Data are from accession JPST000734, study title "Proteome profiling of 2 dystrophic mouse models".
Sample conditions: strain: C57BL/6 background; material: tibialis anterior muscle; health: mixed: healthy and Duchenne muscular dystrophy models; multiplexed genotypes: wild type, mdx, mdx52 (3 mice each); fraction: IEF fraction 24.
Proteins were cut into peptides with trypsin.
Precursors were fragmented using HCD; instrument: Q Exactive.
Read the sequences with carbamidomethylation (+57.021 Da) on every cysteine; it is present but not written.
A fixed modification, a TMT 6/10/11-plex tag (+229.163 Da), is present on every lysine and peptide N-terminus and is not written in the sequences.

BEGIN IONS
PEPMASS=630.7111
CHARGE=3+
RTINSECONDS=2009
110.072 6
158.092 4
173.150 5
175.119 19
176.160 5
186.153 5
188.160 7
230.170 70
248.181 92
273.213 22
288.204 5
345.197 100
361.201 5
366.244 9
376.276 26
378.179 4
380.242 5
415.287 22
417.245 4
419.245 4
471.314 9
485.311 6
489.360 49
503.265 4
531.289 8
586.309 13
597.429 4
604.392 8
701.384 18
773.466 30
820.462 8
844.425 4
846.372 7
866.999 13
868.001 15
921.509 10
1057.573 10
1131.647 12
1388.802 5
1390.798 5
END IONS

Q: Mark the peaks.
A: {"376.276": "y1", "489.360": "y2", "604.392": "y3", "820.462": "y5", "921.509": "y6", "1131.647": "y8", "773.466": "y10^2", "345.197": "b1", "380.242": "b3^2", "485.311": "b5^2", "701.384": "b9^2", "415.287": "int. GK", "230.170": "cleaved tag"}

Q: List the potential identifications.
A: N[Deamidated]GKPITSEDIK, near certain, 99%

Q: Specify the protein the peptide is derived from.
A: ATP-dependent 6-phosphofructokinase, muscle type (Pfkm, P47857), residues 270 to 280.

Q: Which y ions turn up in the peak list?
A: y1, y2, y3, y5, y6, y8 and y10.

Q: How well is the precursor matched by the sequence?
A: Using the theoretical m/z of 630.7099, one obtains an error of +1.9 ppm.

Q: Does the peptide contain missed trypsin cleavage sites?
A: Missed cleavages: none.